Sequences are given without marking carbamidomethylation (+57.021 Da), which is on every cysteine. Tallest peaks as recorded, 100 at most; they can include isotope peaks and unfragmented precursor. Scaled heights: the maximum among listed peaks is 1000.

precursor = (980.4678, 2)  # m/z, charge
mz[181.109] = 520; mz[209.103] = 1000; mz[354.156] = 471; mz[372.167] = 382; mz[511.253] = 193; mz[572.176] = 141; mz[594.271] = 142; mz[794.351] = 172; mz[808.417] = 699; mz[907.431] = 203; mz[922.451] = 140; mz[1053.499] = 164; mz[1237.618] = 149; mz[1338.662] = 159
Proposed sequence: HAYSYTAIMNPTVNSYK
Match confidence: confident, 99%
Precursor error: +0.7 ppm
Bond coverage: 9 of 16
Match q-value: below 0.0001
Protein match: Glutamine synthetase (glnA, A0AAX1K149)
Location: 285-301
Neutral mass: 1958.921 Da
Residues whose order the peaks leave open: H1-A2, S4-Y5, P11-V13, N14-K17
Peak labels:
- 181.109: a2
- 209.103: b2
- 354.156: b3-18
- 372.167: b3
- 511.253: y4
- 794.351: b7
- 808.417: y7
- 907.431: b8
- 922.451: y8
- 1053.499: y9
- 1237.618: y11
- 1338.662: y12

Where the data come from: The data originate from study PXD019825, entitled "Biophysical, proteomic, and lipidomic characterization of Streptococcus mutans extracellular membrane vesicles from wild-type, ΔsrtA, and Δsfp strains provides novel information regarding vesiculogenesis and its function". The biological source of the sample is Streptococcus mutans serotype C. Experimental condition: material: cytoplasmic membrane; medium: Terleckyj defined medium; genotype: sfp deletion. Enzymatic digestion was performed using trypsin. MS instrument: Q Exactive HF.